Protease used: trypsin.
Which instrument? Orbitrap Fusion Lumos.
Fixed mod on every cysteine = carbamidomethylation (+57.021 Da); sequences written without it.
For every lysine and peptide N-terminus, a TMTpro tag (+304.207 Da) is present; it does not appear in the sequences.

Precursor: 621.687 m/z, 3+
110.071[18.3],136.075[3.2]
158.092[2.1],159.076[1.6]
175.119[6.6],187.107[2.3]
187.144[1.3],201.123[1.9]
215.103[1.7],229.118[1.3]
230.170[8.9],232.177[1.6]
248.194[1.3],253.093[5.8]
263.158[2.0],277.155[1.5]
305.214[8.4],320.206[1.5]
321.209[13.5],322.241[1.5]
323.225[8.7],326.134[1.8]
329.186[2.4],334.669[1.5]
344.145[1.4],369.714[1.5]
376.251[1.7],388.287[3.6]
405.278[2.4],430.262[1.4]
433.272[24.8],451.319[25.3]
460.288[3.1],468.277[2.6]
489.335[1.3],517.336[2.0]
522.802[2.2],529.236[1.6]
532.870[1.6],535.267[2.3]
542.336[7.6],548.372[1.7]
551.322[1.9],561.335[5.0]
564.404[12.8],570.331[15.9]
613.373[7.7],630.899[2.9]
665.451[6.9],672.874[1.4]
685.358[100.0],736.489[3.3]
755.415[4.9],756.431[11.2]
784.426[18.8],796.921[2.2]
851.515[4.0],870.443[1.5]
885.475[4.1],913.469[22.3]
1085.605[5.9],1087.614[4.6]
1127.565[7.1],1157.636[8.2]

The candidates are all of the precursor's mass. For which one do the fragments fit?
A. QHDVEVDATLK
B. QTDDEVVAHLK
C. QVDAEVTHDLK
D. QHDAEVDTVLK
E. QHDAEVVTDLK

Which one? A, QHDVEVDATLK. Matched fragment ions of the b and y series: 11 for A, 3 for B, 3 for C, 5 for D and 5 for E.

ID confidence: almost certain
Peaks accounted for: 110.071 -> H immonium, 187.107 -> int. DV-CO, 201.123 -> int. VE-CO, 215.103 -> int. DV, 229.118 -> int. VE, 253.093 -> int. HD, 277.155 -> b2-NH3 2+, 305.214 -> intact tag, 326.134 -> int. DVE-H2O, 334.669 -> b3-NH3 2+, 344.145 -> int. DVE, 405.278 -> a1, 433.272 -> b1, 451.319 -> y1, 542.336 -> a2, 564.404 -> y2, 570.331 -> b2, 665.451 -> y3, 685.358 -> b3, 736.489 -> y4, 756.431 -> a4, 784.426 -> b4, 851.515 -> y5, 885.475 -> a5, 913.469 -> b5, 1127.565 -> b7